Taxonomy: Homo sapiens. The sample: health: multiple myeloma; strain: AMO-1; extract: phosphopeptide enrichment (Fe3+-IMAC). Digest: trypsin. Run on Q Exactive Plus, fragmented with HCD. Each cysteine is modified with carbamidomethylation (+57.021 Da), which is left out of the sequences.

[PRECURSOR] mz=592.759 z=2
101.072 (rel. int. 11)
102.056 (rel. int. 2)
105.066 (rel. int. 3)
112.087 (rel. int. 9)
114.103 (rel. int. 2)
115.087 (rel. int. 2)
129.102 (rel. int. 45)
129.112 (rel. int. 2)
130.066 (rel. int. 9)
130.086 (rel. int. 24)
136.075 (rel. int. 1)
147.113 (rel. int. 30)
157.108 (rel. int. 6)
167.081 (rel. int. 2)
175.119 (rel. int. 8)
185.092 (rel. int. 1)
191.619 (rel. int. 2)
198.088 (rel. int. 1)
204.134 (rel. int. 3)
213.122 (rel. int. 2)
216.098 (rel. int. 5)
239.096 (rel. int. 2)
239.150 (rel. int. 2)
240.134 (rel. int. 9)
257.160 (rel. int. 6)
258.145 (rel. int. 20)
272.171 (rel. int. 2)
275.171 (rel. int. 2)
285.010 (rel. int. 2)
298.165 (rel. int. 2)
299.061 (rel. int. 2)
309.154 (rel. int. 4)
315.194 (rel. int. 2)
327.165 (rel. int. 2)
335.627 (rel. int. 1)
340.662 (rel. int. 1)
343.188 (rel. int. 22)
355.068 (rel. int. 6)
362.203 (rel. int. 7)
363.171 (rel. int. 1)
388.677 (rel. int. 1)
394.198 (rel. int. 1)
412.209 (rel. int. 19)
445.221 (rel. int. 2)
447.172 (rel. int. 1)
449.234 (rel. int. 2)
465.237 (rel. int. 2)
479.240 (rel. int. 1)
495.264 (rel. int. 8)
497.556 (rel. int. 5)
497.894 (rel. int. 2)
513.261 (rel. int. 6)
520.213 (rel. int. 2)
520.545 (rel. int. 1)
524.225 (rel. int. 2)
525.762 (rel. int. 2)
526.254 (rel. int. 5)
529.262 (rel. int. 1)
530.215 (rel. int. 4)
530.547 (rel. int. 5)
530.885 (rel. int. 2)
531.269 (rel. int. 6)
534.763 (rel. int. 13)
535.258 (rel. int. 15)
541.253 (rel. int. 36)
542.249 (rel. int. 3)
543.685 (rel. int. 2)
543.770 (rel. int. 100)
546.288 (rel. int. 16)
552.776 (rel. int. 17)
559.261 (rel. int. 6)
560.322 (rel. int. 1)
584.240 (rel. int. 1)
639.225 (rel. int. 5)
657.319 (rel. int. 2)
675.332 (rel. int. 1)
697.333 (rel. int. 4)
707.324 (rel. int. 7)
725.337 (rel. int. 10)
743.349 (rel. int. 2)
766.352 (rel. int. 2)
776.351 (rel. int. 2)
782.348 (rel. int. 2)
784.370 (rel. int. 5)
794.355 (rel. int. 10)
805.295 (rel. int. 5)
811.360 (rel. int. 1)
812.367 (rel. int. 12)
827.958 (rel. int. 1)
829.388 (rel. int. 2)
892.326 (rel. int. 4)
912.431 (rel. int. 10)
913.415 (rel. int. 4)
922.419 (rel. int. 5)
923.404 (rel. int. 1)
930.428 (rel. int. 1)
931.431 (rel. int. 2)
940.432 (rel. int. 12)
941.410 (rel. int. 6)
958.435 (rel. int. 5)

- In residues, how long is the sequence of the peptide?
  The peptide is 9 residues long.

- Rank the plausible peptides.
  1. RWS(+79.97)EPSSQK (very strong, 99%)

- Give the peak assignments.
  imm. Q = 101.072, imm. E = 102.056, imm. R-NH3 = 112.087, y1-H2O = 129.102, a1 = 129.112, y1-NH3 = 130.086, y1 = 147.113, int. PS-H2O = 167.081, int. PS = 185.092, int. SQ-H2O = 198.088, int. SQ = 216.098, y2-H2O = 257.160, y2-NH3 = 258.145, y2 = 275.171, a2 = 315.194, b2 = 343.188, y3 = 362.203, b6-H3PO4^2 = 363.171, b3-H3PO4 = 412.209, y4 = 449.234, y5-NH3 = 529.262, b4-H3PO4 = 541.253, precursor-H3PO4^2 = 543.770, y5 = 546.288, precursor-NH3^2 = 584.240, b4 = 639.225, y6-H2O = 657.319, y6 = 675.332, b6-H3PO4 = 725.337, b6-H2O = 805.295, b7-H3PO4 = 812.367, b7-H2O = 892.326, y8-H3PO4 = 930.428, b8-H3PO4 = 940.432

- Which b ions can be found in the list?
  b2 and b4.

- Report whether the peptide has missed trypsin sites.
  After R1; 1 in total.

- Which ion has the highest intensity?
  The ion observed at m/z 543.770 is precursor-H3PO4^2. It represents the whole peptide after loss of phosphoric acid.

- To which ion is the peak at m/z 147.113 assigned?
  m/z 147.113 is due to y1, that is, the last residue (K), charge 1+.